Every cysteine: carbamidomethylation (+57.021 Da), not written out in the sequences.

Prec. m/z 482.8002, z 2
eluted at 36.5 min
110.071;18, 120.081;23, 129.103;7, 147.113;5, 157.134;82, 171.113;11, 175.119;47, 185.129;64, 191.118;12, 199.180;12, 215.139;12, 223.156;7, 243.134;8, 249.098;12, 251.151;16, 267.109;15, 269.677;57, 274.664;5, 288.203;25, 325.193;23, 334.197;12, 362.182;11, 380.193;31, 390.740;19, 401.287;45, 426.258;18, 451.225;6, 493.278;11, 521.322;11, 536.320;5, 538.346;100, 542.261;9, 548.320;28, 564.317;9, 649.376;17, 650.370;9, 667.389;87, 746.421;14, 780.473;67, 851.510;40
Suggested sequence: LALEHLLR
Probability: 99%
Elemental formula: C44H77N13O11; Calculated mass: 963.5866 Da; Matched intensity: 86%; Observed mass: 963.586 Da
Marked peaks: 110.071: imm. H; 157.134: a2; 175.119: y1; 185.129: b2; 215.139: internal LE-CO; 223.156: internal HL-CO; 243.134: internal LE; 249.098: internal EH-H2O; 251.151: internal HL; 267.109: internal EH; 269.677: y4(2+); 288.203: y2; 325.193: y5-H2O(2+); 334.197: y5(2+); 362.182: internal LEH-H2O; 380.193: internal LEH; 390.740: y6(2+); 401.287: y3; 426.258: y7(2+); 493.278: internal LEHL; 521.322: y4-NH3; 536.320: a5; 538.346: y4; 564.317: b5; 649.376: y5-H2O; 667.389: y5; 780.473: y6; 851.510: y7

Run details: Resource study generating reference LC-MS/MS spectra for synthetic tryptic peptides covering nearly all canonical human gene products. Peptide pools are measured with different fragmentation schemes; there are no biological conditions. Conditions of this sample: run type: standard. The fragmentation method was HCD. No biological sample was used; the peptides were synthesised.